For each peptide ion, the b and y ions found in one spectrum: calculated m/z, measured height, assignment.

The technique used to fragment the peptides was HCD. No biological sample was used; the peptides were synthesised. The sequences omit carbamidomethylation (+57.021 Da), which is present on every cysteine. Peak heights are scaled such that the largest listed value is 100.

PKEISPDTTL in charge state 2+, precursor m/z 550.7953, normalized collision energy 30
132.102 51 y1
226.155 34 b2
233.150 100 y2
334.197 11 y3
355.198 25 b3
384.200 13 b7^2
434.724 28 b8^2
468.282 45 b4
485.248 39 b9^2
546.277 46 y5
555.314 53 b5
633.309 30 y6
652.366 6 b6
767.393 29 b7
868.441 64 b8
969.489 46 b9
1003.531 5 y9

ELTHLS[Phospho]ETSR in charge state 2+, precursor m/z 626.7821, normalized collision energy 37
175.119 100 y1
243.134 61 b2
262.151 25 y2
363.199 69 y3
455.195 62 y7^2
481.241 20 b4
492.241 63 y4
562.261 40 y9^2

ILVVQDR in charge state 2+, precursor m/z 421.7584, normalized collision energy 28
175.119 6 y1
227.175 30 b2
290.146 1 y2
308.674 2 y5^2
326.244 3 b3
418.204 11 y3
517.273 33 y4
616.341 100 y5
729.425 24 y6

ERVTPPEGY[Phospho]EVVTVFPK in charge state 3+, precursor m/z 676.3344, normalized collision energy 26
147.113 8 y1
244.166 49 y2
292.164 6 b5^2
340.690 6 b6^2
391.234 39 y3
405.211 7 b7^2
433.722 6 b8^2
486.267 94 b4
490.302 6 y4
555.237 29 b9^2
591.350 65 y5
609.794 22 y10^2
619.758 71 b10^2
669.292 29 b11^2
690.419 100 y6
718.826 5 b12^2
769.350 6 b13^2
771.368 83 y13^2
789.487 38 y7
809.415 44 b7
866.437 25 b8
918.529 25 y8
1109.466 5 b9
1218.581 7 y10
1238.509 23 b10

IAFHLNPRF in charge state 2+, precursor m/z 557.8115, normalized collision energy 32
166.086 11 y1
185.128 23 b2
332.197 2 b3
392.217 100 y6^2
419.240 23 y3
465.751 56 y7^2
469.256 16 b4
475.272 4 b8^2
501.269 44 y8^2
533.283 56 y4
582.340 7 b5
646.367 96 y5
696.383 6 b6
783.426 61 y6
930.494 35 y7
1001.532 14 y8

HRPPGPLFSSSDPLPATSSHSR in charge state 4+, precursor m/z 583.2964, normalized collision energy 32
175.119 4 y1
294.167 14 b2
337.664 3 y6^2
378.219 6 b7^2
391.220 2 b3
399.210 2 y3
421.709 44 y8^2
451.753 8 b8^2
459.230 7 b13^3
495.269 6 b9^2
526.778 3 y10^2
538.785 3 b10^2
545.294 2 b5
573.274 12 y5
582.301 5 b11^2
639.815 100 b12^2
674.322 25 y6
688.341 21 b13^2
719.355 2 b21^3
744.883 13 b14^2
745.359 29 y7
842.411 83 y8
902.500 3 b8
955.496 4 y9
1052.548 3 y10
1278.623 2 b12

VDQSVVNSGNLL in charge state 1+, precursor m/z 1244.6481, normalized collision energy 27
215.103 3 b2
343.161 21 b3
359.229 2 y3
416.250 3 y4
430.193 32 b4
503.282 13 y5
529.262 87 b5
617.325 68 y6
628.330 54 b6
716.394 60 y7
742.373 33 b7
815.462 8 y8
829.405 33 b8
886.427 8 b9
902.494 3 y9
1000.469 27 b10
1030.553 6 y10
1113.553 100 b11

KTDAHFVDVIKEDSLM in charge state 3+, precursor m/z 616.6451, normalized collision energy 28
150.058 100 y1
230.150 2 b2
263.142 15 y2
277.140 8 b5^2
345.177 4 b3
350.674 32 b6^2
400.208 24 b7^2
416.214 4 b4
457.722 34 b8^2
507.256 23 b9^2
553.273 34 b5
563.798 10 b10^2
627.846 4 b11^2
692.367 7 b12^2
700.341 15 b6
722.339 15 y6
749.880 13 b13^2
752.379 3 y13^2
793.396 37 b14^2
799.410 7 b7
809.893 3 y14^2
835.423 16 y7
849.938 61 b15^2
860.417 17 y15^2
914.437 8 b8
934.491 7 y8
1013.505 11 b9
1049.518 18 y9
1126.589 13 b10
1148.587 6 y10

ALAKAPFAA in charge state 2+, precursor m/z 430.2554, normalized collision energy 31
161.092 84 y2
185.128 60 b2
256.166 9 b3
276.679 21 b6^2
308.160 8 y3
350.213 3 b7^2
384.261 18 b4
405.213 100 y4
455.298 61 b5
476.250 33 y5
552.350 29 b6
604.345 21 y6
675.382 95 y7
699.419 91 b7
770.456 14 b8
788.466 4 y8